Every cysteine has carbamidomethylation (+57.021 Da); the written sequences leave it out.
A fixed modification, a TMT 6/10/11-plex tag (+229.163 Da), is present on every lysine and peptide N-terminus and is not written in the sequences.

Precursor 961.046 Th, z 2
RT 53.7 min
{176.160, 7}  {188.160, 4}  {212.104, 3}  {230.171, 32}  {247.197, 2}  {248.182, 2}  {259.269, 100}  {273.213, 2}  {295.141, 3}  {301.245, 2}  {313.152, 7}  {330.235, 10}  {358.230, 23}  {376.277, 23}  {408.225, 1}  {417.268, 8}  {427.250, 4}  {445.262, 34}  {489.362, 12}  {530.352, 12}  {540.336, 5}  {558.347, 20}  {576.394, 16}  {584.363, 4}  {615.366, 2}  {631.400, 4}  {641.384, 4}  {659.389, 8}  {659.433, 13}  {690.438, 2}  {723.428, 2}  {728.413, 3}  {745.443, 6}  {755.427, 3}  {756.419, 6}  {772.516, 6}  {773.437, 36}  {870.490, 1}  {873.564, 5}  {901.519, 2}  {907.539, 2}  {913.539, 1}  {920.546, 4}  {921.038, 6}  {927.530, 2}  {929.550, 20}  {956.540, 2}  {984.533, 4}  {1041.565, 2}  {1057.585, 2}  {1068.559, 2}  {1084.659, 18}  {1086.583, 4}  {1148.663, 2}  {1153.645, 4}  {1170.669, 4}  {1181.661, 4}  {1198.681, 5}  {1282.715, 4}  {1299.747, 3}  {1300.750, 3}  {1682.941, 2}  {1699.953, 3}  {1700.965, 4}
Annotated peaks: 376.277: y1 | 489.362: y2 | 576.394: y3 | 723.428: y4 | 1148.663: y8 | 358.230: b1 | 445.262: b2 | 558.347: b3 | 659.389: b4 | 773.437: b5 | 870.490: b6 | 984.533: b7 | 659.433: y4-CH4SO | 772.516: y5-CH4SO | 873.564: y6-CH4SO | 1084.659: y8-CH4SO | 1299.747: y10-CH4SO | 427.250: b2-H2O | 540.336: b3-H2O | 641.384: b4-H2O | 755.427: b5-H2O | 756.419: b5-NH3 | 1068.559: b8-NH3 | 330.235: a1 | 417.268: a2 | 530.352: a3 | 631.400: a4 | 745.443: a5 | 956.540: a7 | 212.104: int(NP) | 295.141: int(TNP-H2O) | 313.152: int(TNP) | 230.171: whole tag | 1300.750: y10-CH4SO iso1
Call: QSITNPNTIM(+15.99)SIK
Est. probability: 99%
Mods: oxidation on M10
Chemical formula: C77[13C]8H147N19[15N]2O26S
Calculated monoisotopic mass: 1920.0756 Da
Share of listed intensity explained: 62%
Bond coverage: 11 of 12
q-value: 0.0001
From protein: Chaperone protein DnaK (dnaK, P17820)
Position in protein: 56-68
Species: Bacillus subtilis
Neutral mass: 1920.077 Da

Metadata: The sample was sourced from Bacillus subtilis PY79. The study asks how metabolic differentiation during sporulation, which depends on the mdfA (yjbA) gene, affects the proteome of mature Bacillus subtilis spores. Wild-type and mdfA deletion spores were labelled with two TMT10plex tags (129C and 130N), combined, and split into eight high-pH reversed-phase fractions. Recorded for this sample: strain: PY79; material: mature spores; extract: high pH reversed-phase peptide fraction; fraction: 6. Enzyme used for proteolysis: trypsin. Acquisition was done on Orbitrap Fusion.